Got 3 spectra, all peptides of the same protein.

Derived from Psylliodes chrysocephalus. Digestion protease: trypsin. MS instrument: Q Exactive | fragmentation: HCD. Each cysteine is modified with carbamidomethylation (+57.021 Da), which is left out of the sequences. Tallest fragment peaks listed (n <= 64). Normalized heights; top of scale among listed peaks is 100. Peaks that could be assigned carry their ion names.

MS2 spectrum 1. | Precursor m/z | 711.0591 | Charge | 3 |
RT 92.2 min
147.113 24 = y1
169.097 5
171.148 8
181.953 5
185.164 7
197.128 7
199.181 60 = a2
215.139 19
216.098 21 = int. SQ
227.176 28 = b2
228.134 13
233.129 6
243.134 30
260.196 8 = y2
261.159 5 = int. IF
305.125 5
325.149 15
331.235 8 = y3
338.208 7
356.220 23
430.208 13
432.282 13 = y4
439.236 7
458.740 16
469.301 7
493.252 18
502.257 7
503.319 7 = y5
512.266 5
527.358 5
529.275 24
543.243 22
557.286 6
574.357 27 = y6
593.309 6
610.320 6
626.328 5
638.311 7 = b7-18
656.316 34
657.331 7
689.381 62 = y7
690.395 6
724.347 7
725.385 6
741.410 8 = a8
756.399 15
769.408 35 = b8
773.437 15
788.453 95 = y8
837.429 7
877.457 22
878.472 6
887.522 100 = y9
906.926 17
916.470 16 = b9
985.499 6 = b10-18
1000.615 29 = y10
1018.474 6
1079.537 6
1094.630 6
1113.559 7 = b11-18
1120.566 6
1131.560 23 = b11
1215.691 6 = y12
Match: IIGADADIFSQIVVDAATAIK 99%

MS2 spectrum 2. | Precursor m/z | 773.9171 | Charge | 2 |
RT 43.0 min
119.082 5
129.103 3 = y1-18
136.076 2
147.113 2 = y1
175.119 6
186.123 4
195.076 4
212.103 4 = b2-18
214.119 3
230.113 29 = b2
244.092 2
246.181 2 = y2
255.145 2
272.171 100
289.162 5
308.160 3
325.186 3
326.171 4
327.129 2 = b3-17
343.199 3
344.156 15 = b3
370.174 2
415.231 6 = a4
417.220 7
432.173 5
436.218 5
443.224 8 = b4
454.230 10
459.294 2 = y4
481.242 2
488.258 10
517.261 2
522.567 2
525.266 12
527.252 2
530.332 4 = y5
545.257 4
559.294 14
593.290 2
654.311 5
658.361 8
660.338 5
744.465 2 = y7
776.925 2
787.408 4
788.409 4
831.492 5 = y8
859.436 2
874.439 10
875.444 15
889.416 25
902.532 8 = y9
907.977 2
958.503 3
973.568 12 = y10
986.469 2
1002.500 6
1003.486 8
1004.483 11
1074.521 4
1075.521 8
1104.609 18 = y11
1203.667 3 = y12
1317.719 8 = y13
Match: TQNVMAASTIANVVK 99%

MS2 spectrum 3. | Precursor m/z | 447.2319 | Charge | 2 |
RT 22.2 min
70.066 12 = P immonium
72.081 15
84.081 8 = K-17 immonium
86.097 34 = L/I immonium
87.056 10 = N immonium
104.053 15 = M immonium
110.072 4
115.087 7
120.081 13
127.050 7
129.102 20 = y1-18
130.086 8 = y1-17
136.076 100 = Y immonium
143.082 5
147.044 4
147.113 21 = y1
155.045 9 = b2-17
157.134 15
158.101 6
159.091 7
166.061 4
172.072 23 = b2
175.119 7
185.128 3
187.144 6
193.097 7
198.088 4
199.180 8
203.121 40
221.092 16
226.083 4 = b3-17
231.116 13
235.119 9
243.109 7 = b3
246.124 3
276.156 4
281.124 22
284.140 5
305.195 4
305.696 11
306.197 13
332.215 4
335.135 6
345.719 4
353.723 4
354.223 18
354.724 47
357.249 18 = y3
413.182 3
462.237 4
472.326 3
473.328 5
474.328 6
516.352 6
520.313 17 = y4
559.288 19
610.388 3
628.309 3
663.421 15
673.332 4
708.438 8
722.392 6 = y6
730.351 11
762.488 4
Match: GNAMYPIK 99%
Likely co-fragmented peptide: YGNPWEK [z=2] - b2 221.092, y2 276.156, b3 335.135, y3 462.237, y4 559.288, y5 673.332, y6 730.351

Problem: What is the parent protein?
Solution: T-complex protein 1 subunit alpha (PSYICH_LOCUS13950, A0A9P0D6S4).

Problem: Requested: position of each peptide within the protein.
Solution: TQNVMAASTIANVVK (22-36), IIGADADIFSQIVVDAATAIK (163-183), GNAMYPIK (189-196).

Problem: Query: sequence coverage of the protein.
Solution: 44 of 558 residues, which is 8%.